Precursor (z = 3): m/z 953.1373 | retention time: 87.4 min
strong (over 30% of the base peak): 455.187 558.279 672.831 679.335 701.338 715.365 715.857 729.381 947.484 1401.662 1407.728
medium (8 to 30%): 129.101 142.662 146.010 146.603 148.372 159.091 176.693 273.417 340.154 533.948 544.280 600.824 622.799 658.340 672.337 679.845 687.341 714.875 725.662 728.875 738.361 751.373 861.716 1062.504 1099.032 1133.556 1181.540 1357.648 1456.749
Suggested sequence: ARDDTKEWLIEVPGNADPLEDQFAK, probability 90%
Modifications: none; Calculated mass: 2856.3930 Da; Explained intensity: 46%; Cleavages seen: 7 of 24; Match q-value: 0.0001; From protein: Ribosome biogenesis regulatory protein homolog (RRS1, Q15050); Location: 149-173; Taxon: Homo sapiens; Stretches of unproven order: A1-K6, E7-L9, I10-E11, P13-N15, P18-K25
Fragment matches:
129.10 → y(1)-H2O
159.09 → imm. W
455.19 → int. PGNAD
558.28 → b(9)^2
679.34 → b(11)^2
687.34 → b(6)
701.34 → y(13)^2
728.88 → b(12)^2
947.48 → y(8)
1062.50 → y(9)
1133.56 → y(10)
1401.66 → y(13)
1456.75 → b(12)

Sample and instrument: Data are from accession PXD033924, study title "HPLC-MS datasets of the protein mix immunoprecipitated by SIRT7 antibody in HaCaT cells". Material from Homo sapiens was analysed. Recorded for this sample: strain: HaCaT; material: keratinocyte cell lysate; medium: DMEM with 10% fetal bovine serum. The protease here was trypsin. Fragmentation by HCD; spectra measured on Orbitrap Fusion.